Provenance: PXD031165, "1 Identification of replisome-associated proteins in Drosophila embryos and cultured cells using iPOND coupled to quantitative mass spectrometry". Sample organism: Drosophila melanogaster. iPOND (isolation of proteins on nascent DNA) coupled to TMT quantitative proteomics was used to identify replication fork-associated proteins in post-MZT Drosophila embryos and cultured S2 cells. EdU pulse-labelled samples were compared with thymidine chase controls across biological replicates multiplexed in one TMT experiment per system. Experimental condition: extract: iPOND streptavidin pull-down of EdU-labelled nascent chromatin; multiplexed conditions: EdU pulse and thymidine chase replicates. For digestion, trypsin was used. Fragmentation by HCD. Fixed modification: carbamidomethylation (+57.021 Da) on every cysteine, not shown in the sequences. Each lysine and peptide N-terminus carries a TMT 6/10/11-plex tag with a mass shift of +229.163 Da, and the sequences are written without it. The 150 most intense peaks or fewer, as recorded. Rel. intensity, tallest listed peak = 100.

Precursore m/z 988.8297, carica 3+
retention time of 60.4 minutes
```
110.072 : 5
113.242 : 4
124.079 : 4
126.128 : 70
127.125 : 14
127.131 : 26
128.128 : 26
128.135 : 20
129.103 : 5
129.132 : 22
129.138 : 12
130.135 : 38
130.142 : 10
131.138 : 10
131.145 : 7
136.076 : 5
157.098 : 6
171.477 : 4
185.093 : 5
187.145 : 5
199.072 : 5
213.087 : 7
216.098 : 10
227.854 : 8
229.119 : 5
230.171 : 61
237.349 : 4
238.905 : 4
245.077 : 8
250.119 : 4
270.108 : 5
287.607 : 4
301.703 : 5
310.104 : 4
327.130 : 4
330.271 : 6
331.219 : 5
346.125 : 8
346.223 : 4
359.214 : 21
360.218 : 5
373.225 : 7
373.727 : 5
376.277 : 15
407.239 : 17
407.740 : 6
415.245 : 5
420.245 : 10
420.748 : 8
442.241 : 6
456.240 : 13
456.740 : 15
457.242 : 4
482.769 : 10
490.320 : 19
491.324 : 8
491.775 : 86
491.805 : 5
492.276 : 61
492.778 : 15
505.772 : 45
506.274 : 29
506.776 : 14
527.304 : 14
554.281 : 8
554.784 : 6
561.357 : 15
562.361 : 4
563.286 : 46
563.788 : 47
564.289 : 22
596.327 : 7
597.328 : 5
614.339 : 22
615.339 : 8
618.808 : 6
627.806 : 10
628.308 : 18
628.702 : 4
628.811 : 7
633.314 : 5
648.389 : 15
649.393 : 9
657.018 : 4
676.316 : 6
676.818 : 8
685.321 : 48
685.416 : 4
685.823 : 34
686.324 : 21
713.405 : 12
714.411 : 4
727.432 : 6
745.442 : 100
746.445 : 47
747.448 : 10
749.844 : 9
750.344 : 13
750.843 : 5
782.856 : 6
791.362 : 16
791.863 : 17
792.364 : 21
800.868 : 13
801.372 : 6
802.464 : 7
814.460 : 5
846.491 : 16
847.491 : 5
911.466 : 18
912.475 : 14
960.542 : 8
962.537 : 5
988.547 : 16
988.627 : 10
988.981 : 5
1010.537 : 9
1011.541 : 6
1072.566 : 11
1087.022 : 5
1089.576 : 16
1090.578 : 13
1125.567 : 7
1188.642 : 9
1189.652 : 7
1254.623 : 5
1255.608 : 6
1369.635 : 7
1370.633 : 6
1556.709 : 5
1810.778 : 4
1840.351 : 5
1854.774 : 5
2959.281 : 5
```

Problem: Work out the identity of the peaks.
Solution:
376.277,y1 +K
490.320,y2 +N
561.357,y3 +A
648.389,y4 +S
745.442,y5 +P
373.225,y5²⁺
846.491,y6 +T
960.542,y7 +N
1089.576,y8 +E
1188.642,y9 +V
359.214,b1 +E
527.304,b3 +PA
614.339,b4 +S
713.405,b5 +V
727.432,y5-H2O
596.327,b4-H2O
911.466,b7-CH4SO
1010.537,b8-CH4SO
1125.567,b9-CH4SO
1369.635,b11-CH4SO
331.219,a1
346.125,int(DET)
230.171,cleaved tag
126.128,reporter
127.125,reporter
127.131,reporter
128.128,reporter
128.135,reporter
129.132,reporter
129.138,reporter
130.135,reporter
130.142,reporter
131.138,reporter
131.145,reporter
360.218,b1+i
373.727,y5²⁺+i
491.324,y2+i
562.361,y3+i
597.328,b4-H2O+i
615.339,b4+i
649.393,y4+i
714.411,b5+i
746.445,y5+i
747.448,y5+2i
847.491,y6+i
912.475,b7-CH4SO+i
1011.541,b8-CH4SO+i
1090.578,y8+i
1189.652,y9+i
1370.633,b11-CH4SO+i

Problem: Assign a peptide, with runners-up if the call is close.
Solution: EPASVM(+15.99)DVDEDETLVENTPSANK (prob. 90%)

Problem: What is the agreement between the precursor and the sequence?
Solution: With a calculated m/z of 988.8181, the error comes to +11.8 ppm.